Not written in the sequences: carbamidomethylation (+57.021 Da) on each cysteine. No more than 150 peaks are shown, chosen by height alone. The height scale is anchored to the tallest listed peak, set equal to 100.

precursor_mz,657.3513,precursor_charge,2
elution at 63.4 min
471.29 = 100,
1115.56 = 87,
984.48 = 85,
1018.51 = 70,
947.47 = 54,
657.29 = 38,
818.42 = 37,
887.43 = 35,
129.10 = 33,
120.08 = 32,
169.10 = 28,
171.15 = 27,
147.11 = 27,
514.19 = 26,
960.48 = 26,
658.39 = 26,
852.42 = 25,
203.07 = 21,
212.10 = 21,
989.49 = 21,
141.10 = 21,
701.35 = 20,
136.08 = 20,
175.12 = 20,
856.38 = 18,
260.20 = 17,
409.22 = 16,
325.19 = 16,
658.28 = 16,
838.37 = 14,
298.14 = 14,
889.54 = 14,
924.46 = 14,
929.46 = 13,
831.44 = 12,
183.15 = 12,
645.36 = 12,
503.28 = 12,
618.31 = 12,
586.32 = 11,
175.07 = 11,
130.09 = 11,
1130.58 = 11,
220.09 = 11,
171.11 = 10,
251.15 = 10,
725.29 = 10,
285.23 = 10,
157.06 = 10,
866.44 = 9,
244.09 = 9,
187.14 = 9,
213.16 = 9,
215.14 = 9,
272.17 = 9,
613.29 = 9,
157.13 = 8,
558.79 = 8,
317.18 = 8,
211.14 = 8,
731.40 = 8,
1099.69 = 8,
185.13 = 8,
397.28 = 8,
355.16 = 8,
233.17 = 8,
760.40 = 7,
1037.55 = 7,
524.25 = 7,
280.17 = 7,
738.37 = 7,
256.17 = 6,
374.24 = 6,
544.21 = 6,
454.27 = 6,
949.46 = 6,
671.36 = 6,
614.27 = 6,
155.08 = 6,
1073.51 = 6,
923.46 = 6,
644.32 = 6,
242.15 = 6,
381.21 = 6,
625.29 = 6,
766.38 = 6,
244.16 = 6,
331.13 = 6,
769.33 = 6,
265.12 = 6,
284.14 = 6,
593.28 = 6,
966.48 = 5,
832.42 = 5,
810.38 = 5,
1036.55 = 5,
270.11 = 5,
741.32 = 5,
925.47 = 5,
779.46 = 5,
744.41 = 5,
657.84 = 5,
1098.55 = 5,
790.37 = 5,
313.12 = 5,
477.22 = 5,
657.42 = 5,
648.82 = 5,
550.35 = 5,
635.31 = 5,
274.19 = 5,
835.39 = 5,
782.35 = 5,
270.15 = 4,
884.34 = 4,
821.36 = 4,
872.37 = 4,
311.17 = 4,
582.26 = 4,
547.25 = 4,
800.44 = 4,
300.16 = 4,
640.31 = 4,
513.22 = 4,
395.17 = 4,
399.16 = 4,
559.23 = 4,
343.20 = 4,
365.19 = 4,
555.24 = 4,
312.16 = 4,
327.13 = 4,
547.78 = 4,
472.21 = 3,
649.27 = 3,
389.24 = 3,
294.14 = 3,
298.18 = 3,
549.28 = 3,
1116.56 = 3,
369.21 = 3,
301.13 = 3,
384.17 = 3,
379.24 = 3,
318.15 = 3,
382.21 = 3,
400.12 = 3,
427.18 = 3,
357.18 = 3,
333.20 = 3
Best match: VVPAESLDNELK
Posterior probability: 99%
Modified residues: none
Molecular formula: C57H96N14O21
Calculated monoisotopic mass: 1312.6874 Da
Precursor mass error: +0.5 ppm
Bonds covered: 10 of 11
Protein match: Enoyl-CoA hydratase domain-containing protein 3, mitochondrial (g.7719, A0A1B6GNN5)
Position in protein: 218-229
Order not shown by the fragments: none
Identified fragments: 129.10 (y1-H2O), 130.09 (y1-NH3), 147.11 (y1), 171.15 (a2), 260.20 (y2), 298.14 (int PAE), 357.18 (int NEL), 389.24 (y3), 503.28 (y4), 549.28 (y10-H2O^2), 613.29 (int PAESLD), 618.31 (y5), 731.40 (y6), 818.42 (y7), 929.46 (y8-H2O), 947.47 (y8), 1018.51 (y9), 1098.55 (y10-NH3), 1115.56 (y10), 1116.56 (y10 13C)

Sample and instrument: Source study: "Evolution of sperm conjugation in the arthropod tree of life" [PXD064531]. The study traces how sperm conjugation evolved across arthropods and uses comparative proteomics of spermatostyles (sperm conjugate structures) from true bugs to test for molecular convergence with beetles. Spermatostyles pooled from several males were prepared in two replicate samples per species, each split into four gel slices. Experimental condition: organism: Cuerna striata; material: spermatostyles (pooled from several males); extract: SDS-PAGE gel slice, in-gel tryptic digest; fraction: gel slice 4. Protease for the digest: trypsin. Instrument = Orbitrap Fusion Lumos.